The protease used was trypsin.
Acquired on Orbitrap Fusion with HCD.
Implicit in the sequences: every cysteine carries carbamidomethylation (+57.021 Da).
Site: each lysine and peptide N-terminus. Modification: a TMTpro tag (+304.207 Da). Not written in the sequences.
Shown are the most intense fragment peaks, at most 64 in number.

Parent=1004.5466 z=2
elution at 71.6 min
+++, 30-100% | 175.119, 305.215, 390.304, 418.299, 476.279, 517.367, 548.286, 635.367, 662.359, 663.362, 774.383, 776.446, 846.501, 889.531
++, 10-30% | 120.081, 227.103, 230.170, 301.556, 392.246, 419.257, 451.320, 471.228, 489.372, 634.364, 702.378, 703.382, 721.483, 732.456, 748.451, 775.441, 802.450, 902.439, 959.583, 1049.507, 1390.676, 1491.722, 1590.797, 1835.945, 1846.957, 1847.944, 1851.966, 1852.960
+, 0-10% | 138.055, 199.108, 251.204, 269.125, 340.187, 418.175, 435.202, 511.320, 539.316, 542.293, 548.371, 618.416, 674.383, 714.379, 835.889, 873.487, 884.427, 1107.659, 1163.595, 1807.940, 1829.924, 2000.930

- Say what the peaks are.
  120.081 (Imm-F); 175.119 (y1); 305.215 (intact tag); 340.187 (internal PEI); 390.304 (a1); 418.175 (y3-NH3); 418.299 (b1); 435.202 (y3); 471.228 (internal PEIM); 489.372 (a2); 517.367 (b2); 548.286 (y4); 618.416 (b3); 732.456 (b4); 774.383 (y6); 846.501 (b5); 884.427 (y7-H2O); 902.439 (y7); 959.583 (b6); 1049.507 (y8); 1390.676 (y11); 1491.722 (y12); 1590.797 (y13)

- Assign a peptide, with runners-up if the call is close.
  LVTNNIFQPEIMER
Probability: 99%